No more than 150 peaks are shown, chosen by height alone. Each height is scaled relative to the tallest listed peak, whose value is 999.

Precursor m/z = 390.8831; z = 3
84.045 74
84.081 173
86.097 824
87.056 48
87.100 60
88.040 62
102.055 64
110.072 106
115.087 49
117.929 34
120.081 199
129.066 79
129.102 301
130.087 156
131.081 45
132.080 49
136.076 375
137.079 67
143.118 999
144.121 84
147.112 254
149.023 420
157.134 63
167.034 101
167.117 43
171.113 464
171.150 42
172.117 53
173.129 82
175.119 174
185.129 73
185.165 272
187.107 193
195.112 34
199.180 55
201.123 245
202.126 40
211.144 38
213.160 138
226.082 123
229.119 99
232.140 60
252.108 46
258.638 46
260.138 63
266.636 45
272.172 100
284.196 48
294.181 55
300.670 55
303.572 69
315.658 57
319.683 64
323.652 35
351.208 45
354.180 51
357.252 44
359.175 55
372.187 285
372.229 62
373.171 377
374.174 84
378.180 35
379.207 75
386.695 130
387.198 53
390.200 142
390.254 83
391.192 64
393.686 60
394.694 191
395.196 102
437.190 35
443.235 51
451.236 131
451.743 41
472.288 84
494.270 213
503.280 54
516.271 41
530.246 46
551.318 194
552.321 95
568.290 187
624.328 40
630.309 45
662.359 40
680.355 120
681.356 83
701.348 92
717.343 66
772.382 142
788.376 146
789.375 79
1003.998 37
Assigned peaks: nothing assigned
Proposed sequence: unassigned
Neutral mass: 1169.627 Da

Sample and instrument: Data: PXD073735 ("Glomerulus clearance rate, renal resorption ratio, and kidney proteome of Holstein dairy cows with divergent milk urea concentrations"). Taxon: Bos taurus. Proteins were proteolysed with trypsin. Run on Q Exactive HF.